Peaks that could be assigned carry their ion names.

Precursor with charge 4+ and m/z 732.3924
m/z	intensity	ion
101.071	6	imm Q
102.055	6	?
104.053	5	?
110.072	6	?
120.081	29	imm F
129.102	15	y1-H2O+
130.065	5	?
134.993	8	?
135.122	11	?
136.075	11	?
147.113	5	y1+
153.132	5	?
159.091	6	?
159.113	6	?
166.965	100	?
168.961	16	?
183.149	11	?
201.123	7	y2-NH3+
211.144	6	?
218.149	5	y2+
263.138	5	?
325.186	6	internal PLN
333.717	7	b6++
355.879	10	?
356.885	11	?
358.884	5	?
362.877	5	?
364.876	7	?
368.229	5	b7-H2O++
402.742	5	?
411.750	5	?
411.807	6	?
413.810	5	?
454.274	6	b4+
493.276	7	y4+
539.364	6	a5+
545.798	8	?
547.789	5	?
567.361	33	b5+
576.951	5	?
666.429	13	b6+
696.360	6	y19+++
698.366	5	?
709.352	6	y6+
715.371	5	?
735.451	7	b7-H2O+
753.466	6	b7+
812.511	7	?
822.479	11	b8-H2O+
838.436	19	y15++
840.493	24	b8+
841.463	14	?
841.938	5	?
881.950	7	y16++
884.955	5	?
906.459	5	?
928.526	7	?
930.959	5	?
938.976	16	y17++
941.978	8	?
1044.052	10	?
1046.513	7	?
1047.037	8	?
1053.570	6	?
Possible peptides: {"RIPSIVSSPLNSPLDRSGIDITDFQAK": 0.90}
Monoisotopic mass: 2925.5560 Da; Mass error: -5.3 ppm; Intensity explained: 40%; Backbone bonds with an ion: 12 of 26; Source protein: Nuclear pore complex protein Nup153 (NUP153, P49790); Location: 327-353; Organism: Homo sapiens; Neutral mass: 2925.540 Da

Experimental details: This one is from Homo sapiens. Proteomic profiling of the brain-metastatic breast cancer cell line 231-BR, looking for biomarkers and therapeutic targets of brain metastasis. The runs appear to be fractions or samples (S1-S4) with replicate injections. Digestion was done with trypsin. MS/MS fragmentation: HCD.